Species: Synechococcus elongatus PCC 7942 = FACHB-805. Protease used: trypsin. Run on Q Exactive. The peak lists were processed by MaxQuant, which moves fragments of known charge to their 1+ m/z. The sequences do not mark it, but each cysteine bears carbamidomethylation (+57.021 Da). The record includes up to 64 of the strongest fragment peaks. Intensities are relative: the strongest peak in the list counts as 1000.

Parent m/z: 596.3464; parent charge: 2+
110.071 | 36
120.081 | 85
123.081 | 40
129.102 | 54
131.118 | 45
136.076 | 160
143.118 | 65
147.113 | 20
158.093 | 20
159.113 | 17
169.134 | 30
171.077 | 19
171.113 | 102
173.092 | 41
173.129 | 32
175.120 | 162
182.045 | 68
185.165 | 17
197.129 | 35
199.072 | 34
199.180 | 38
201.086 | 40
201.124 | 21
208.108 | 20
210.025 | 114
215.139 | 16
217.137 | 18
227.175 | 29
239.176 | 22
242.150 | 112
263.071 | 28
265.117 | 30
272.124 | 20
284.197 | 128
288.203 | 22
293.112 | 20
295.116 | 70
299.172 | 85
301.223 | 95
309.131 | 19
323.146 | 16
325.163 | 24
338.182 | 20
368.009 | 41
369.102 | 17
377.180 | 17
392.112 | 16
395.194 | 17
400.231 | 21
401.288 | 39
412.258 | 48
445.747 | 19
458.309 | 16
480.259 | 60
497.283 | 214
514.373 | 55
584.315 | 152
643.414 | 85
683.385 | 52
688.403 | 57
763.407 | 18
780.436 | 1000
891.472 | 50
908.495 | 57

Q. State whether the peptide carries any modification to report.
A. Modifications to report: none.

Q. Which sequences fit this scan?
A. LGIQPVSPPQR
P(correct): 0.99
Not ruled out: none

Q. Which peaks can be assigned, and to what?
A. 143.118: a2; 158.093: y1-NH3; 169.134: int(PV-CO); 171.113: b2; 175.120: y1; 197.129: int(PV); 242.150: int(IQ); 284.197: b3; 299.172: int(GIQ); 400.231: y3; 412.258: b4; 445.747: y8-H2O(2+); 480.259: y4-NH3; 497.283: y4; 584.315: y5; 683.385: y6; 763.407: y7-NH3; 780.436: y7; 891.472: y8-NH3; 908.495: y8

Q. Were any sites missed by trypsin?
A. No.

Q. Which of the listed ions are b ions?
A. b2, b3 and b4.

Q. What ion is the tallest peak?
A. The ion at m/z 780.436 is y7, corresponding to the last 7 residues (PVSPPQR), charge 1+.